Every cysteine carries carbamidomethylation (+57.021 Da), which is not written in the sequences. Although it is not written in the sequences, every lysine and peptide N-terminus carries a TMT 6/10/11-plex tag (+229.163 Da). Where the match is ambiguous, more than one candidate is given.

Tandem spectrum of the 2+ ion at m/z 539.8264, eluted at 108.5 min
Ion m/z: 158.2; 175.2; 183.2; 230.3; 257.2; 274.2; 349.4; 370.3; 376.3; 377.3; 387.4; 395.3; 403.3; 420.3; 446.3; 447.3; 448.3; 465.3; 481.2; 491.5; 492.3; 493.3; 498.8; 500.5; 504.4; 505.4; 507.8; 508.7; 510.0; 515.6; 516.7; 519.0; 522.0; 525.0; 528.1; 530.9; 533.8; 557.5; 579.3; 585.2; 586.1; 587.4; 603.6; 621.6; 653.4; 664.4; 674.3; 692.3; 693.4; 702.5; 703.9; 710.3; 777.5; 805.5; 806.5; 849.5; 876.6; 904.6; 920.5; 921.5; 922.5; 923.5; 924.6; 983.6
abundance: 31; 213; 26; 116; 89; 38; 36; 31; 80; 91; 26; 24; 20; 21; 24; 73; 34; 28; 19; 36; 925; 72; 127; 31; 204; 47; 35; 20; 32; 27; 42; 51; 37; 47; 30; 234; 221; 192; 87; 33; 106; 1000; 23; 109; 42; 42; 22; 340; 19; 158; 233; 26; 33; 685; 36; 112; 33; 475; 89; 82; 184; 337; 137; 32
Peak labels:
y1 +R: 175.2
y2 +V: 274.2
y3 +L: 387.4
y4 +L: 500.5
y5 +S: 587.4
y6 +D: 702.5
b1 +F: 377.3
b2 +D: 492.3
b3 +S: 579.3
b4 +L: 692.3
b5 +L: 805.5
b6 +V: 904.6
y1-NH3: 158.2
y2-NH3: 257.2
y3-NH3: 370.3
a1: 349.4
a5: 777.5
parent-H2O++: 530.9
b2 13C: 493.3
b4 13C: 693.4
b5 13C: 806.5
Best candidate: FDSLLVR
Match confidence: 99%
Other possibilities: n/a
Modifications: only the fixed ones; Chemical formula: C47[13C]4H84N11[15N]O13; Calculated monoisotopic mass: 1077.6385 Da; Mass error: -0.3 ppm; Matched intensity: 59%; Bond coverage: 6 of 6; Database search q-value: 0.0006; Protein: acetyl-CoA carboxytransferase (PAPYR_5624, A0ABQ8UHD7)

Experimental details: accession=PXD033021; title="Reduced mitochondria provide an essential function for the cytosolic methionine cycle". Sampled organism(s): Paratrimastix pyriformis. Digestion enzyme: trypsin. Recorded with CID fragmentation (instrument: Orbitrap Fusion). Fragments were measured at unit resolution, so match them within 0.5 m/z.